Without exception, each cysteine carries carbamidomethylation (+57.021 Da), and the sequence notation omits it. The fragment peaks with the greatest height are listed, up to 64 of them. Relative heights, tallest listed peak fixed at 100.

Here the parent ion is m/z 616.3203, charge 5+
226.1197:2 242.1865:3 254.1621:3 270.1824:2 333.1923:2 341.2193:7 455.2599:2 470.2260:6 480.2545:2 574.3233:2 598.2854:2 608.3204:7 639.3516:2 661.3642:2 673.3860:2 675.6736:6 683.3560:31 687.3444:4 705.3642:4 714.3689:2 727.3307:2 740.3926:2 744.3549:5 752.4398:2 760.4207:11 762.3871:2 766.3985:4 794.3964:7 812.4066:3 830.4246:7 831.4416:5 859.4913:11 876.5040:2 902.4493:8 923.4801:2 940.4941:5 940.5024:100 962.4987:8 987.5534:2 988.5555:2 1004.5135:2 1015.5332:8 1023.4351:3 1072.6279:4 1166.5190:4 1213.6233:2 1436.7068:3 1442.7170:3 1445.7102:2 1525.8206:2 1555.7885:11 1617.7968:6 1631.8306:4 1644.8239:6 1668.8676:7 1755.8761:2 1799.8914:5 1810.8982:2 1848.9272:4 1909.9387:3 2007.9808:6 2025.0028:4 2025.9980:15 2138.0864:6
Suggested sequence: IPQNSVILLHACAHNPTGVDPRPEQWK [fairly confident]
Modified residues: only the fixed ones | Calculated mass: 3076.5665 Da | Mass error: -0.5 ppm | Backbone bonds with an ion: 7 of 26 | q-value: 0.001 | Protein: Aspartate aminotransferase (got2b, Q7ZWF5) | Location: 199-225 | Observed mass: 3076.565 Da | Order not fixed by the main ion series: I1-V6, I7-H14, P16-G18, V19-D20, P21-R22, P23-Q25, W26-K27
Interpreted peaks: y2+ at 333.1923; PTGVD internal at 470.2260; PRPE internal at 480.2545; PRPEQ internal at 608.3204; b6+ at 639.3516; y5+ at 687.3444; y12++ at 705.3642; y13++ at 762.3871; PRPEQW internal at 794.3964; y7-NH3+ at 923.4801; y7+ at 940.5024; b18++ at 962.4987; b15+ at 1668.8676; b20+ at 2138.0864

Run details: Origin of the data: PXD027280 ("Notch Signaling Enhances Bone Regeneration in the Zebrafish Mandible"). Origin (species): Danio rerio. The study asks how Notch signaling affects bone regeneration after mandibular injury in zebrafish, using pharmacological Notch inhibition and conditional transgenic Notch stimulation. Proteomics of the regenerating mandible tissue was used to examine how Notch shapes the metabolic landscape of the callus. Proteins were digested with trypsin. The mass spectrometer used for acquisition was Q Exactive HF. Fragment peaks have been charge-reduced to 1+ wherever their charge could be determined.